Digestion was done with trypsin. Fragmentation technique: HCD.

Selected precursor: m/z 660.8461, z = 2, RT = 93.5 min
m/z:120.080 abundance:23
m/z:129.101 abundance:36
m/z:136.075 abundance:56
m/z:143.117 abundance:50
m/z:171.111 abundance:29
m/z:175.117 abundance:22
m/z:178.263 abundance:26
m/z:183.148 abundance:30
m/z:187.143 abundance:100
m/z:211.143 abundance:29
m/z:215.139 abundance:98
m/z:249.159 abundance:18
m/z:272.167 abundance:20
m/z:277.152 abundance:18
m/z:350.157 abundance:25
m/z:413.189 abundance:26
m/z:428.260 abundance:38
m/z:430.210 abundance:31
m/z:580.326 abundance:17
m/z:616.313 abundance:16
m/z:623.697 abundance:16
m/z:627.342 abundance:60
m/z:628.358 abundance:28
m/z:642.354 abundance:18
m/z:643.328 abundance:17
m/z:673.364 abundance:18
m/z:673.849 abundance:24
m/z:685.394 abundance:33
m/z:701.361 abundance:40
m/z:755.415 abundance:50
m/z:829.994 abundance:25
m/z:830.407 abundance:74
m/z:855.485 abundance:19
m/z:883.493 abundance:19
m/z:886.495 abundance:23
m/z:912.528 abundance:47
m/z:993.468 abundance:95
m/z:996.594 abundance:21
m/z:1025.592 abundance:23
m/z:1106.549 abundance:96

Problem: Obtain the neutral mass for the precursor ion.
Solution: The neutral mass is 1319.678 Da, from (m/z − 1.00728) × 2.

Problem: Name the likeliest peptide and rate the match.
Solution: TLLYESYLYR
ID confidence: 99%

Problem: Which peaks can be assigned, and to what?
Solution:
136.075: imm. Y
175.117: y1
187.143: a2
215.139: b2
701.361: y5
830.407: y6
993.468: y7
1106.549: y8

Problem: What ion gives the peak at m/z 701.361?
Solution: m/z: 701.361 | Ion: y5 | Description: the last 5 residues (SYLYR), charge 1+